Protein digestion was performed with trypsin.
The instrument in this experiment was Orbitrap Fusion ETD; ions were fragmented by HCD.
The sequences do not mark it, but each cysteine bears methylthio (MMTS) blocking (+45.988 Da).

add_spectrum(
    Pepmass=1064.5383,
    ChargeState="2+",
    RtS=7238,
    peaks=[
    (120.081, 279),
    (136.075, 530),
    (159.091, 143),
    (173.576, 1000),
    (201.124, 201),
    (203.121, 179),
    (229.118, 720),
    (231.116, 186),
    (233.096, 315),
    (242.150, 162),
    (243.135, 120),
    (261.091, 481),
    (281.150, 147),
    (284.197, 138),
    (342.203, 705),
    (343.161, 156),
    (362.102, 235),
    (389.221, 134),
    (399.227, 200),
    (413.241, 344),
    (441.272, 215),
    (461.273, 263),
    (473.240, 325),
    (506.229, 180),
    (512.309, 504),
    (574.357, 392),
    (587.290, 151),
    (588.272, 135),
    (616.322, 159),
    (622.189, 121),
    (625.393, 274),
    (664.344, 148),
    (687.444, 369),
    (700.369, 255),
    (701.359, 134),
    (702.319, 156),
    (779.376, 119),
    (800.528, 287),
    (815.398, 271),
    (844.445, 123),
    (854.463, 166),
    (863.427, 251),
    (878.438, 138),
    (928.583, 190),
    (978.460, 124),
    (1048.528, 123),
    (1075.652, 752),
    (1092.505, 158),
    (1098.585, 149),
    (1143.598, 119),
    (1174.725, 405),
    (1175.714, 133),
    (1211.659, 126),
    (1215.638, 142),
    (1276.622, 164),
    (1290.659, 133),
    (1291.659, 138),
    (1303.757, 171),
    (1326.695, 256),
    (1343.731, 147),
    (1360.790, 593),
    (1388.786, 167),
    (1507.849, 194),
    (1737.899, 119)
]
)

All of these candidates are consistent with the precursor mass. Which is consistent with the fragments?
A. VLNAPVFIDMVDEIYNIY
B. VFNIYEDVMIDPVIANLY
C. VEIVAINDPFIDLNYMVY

VEIVAINDPFIDLNYMVY, labeled C. Matched fragment ions of the b and y series: 0 for A, 0 for B and 10 for C.

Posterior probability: 0.99
Fragment annotation:
mz,ion
120.081,imm F
136.075,imm Y
201.124,a_2
229.118,b_2
281.150,y_2
284.197,int IVA
342.203,b_3
343.161,int IND
413.241,int EIVA
441.272,b_4
473.240,int DPFI
506.229,int DLNY
512.309,b_5
625.393,b_6
700.369,int PFIDLN
854.463,b_8
1098.585,b_10
1211.659,b_11
1326.695,b_12